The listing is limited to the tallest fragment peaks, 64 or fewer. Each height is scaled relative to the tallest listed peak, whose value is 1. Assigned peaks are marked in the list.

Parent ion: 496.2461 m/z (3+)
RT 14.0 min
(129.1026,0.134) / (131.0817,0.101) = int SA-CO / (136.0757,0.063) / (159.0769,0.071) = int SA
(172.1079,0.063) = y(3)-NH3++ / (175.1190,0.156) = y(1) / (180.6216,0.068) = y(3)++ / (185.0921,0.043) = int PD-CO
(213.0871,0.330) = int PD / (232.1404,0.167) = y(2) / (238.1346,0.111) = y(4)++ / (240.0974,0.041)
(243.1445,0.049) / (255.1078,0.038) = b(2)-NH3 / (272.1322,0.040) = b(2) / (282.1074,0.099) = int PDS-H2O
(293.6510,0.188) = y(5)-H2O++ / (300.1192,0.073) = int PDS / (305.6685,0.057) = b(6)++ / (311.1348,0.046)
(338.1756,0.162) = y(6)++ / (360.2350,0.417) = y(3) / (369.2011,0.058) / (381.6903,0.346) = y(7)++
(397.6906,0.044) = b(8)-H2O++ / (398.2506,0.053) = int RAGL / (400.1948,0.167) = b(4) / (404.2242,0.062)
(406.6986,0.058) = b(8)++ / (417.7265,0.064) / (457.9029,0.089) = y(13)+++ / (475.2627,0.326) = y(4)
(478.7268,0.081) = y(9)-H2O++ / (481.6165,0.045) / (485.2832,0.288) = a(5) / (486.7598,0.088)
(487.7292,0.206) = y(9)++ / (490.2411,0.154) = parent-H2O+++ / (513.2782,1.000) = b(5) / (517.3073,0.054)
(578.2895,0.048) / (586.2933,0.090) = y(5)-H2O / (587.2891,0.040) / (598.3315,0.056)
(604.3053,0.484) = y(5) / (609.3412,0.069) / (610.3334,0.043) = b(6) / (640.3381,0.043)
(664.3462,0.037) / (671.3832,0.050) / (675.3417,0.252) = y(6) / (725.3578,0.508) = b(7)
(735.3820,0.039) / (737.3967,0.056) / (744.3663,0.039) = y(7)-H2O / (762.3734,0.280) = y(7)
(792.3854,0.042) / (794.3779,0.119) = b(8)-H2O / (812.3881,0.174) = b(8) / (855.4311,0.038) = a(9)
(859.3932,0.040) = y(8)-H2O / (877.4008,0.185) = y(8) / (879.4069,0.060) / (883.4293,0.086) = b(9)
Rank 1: DRAGLPDSAEDKGR
Match confidence: very high
Competing matches: nothing close
Mods: none
Mass error: -0.5 ppm
Explained intensity: 85%
From protein: 6,7-dimethyl-8-ribityllumazine synthase (ribE, Q0RF95)
Taxon: Frankia alni
Stretches of unproven order: A3-G4

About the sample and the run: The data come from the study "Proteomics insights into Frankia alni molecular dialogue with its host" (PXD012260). The sample under study is from Frankia alni ACN14a. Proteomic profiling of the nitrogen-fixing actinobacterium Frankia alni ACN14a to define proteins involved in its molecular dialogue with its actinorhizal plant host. Sample conditions: strain: ACN14a. Protease for the digest: trypsin. The spectra were recorded on Q Exactive.